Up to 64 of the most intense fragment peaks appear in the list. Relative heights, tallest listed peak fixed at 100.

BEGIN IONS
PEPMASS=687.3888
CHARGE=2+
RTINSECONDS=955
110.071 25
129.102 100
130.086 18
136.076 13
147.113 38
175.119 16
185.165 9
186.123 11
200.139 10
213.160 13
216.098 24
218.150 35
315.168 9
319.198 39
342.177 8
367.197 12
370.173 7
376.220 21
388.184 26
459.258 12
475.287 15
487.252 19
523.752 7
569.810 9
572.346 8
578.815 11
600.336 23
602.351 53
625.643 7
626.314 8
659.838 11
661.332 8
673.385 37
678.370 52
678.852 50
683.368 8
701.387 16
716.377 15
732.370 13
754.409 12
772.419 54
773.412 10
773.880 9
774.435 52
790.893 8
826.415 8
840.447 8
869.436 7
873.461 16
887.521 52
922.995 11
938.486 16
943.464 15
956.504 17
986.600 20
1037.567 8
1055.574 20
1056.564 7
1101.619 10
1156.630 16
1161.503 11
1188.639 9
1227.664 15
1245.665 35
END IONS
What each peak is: 147.113 = y(1)+ +K, 218.150 = y(2)+ +A, 319.198 = y(3)+ +T, 602.351 = y(6)+ +PSV, 673.385 = y(7)+ +A, 774.435 = y(8)+ +T, 887.521 = y(9)+ +L, 1101.619 = y(11)+ +DV, 1188.639 = y(12)+ +S, 1245.665 = y(13)+ +G, 186.123 = b(2)+ +KG, 388.184 = b(4)+ +SD, 487.252 = b(5)+ +V, 600.336 = b(6)+ +L, 701.387 = b(7)+ +T, 772.419 = b(8)+ +A, 956.504 = b(10)+ +PS, 1055.574 = b(11)+ +V, 1156.630 = b(12)+ +T, 578.815 = b(12)++, 1227.664 = b(13)+ +A, 129.102 = y(1)-H2O+, 130.086 = y(1)-NH3+, 200.139 = y(2)-H2O+, 370.173 = b(4)-H2O+, 683.368 = b(7)-H2O+, 754.409 = b(8)-H2O+, 938.486 = b(10)-H2O+, 1037.567 = b(11)-H2O+, 569.810 = b(12)-H2O++, 459.258 = a(5)+, 185.165 = int. VL-CO, 213.160 = int. VL
Candidates: {"KGSDVLTAPSVTAK": "99%"}
Formula: C59H104N16O21; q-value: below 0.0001; Source protein: Type II and III secretion system protein (Amuc_1098, B2UR39); Organism: Akkermansia muciniphila

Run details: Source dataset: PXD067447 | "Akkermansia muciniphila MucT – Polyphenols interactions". Origin (species): Akkermansia muciniphila ATCC BAA-835. The peptides come from proteins digested with trypsin. Mass spectrometer: Orbitrap Exploris 480. Fragmentation method: HCD.